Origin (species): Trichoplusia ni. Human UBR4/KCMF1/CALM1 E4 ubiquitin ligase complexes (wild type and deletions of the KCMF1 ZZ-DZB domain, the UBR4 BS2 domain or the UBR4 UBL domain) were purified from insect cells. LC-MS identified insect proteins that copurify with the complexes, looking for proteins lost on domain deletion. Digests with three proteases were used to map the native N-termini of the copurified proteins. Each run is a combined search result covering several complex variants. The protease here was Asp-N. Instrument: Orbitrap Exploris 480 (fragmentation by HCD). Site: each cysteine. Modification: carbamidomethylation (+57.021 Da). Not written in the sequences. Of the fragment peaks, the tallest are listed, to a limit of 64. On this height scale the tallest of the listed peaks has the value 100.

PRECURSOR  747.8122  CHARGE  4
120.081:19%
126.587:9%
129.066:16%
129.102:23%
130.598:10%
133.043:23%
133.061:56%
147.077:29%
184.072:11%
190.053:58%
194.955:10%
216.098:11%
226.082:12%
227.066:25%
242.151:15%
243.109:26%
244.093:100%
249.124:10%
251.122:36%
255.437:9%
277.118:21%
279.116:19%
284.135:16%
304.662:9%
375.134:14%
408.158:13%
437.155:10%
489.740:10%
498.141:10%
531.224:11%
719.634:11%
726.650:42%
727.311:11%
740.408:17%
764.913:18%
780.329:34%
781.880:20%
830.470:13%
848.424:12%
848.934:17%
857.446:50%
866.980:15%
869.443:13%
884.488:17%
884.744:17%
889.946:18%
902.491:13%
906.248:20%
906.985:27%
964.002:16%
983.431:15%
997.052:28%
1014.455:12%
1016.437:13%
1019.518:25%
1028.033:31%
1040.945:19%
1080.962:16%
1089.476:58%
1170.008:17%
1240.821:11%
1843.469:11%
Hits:
- DQMFECPDCNEFRCTEESLKQHQ	90%
PTMs: only the fixed ones | Calculated monoisotopic mass: 2987.1943 Da | Precursor error: +8.5 ppm | Explained intensity: 37% | Bonds covered: 10 of 22 | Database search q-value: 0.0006 | Protein: Zinc finger protein 26-like (LOC113505494, A0A7E5WU14) | Species: Trichoplusia ni | Order not shown by the fragments: D1-Q2, F4-C6, C9-E11, F12-E16, S18-Q21
Assignments: [(120.081, "imm(F)"), (129.066, "y1-H2O"), (133.043, "imm(C(cam))"), (147.077, "y1"), (216.098, "a2"), (226.082, "b2-H2O"), (227.066, "b2-NH3"), (244.093, "b2"), (284.135, "y2"), (375.134, "b3"), (408.158, "int. MFE"), (726.650, "y17+++"), (740.408, "y6"), (781.880, "y12++"), (869.443, "y7"), (983.431, "y15++"), (1040.945, "y16++"), (1080.962, "y17-NH3++"), (1089.476, "y17++")]